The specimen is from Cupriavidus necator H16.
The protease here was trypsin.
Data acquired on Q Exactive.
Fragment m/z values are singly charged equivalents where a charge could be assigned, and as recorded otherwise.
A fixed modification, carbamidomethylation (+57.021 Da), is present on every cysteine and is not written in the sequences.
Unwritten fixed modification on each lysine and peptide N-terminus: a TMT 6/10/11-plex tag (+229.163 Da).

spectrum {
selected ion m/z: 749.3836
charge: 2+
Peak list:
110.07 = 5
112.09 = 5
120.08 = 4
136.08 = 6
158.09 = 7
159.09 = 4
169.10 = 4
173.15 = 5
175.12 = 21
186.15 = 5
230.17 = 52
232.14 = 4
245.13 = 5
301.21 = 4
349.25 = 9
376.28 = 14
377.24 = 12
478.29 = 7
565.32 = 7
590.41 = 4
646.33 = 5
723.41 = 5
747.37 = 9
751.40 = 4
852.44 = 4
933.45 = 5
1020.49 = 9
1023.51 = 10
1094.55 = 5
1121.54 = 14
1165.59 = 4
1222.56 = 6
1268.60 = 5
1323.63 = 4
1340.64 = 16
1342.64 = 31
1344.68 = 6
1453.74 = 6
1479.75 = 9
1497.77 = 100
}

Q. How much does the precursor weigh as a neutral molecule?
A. Evaluating 2 × (m/z − 1.00728) gives 1496.753 Da.

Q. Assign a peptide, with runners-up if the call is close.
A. FTSWTGGGAAASR (confidence 99%)

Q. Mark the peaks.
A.
mz,ion
175.12,y1
646.33,y8
747.37,y9
933.45,y10
1020.49,y11
1121.54,y12
377.24,b1
478.29,b2
565.32,b3
751.40,b4
852.44,b5
1023.51,b8
1094.55,b9
1165.59,b10
158.09,y1-NH3
245.13,y2-NH3
349.25,a1
723.41,a4
1497.77,precursor
112.09,R-NH3 immonium
120.08,F immonium
159.09,W immonium
230.17,intact tag

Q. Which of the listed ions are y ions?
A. y1, y8, y9, y10, y11 and y12.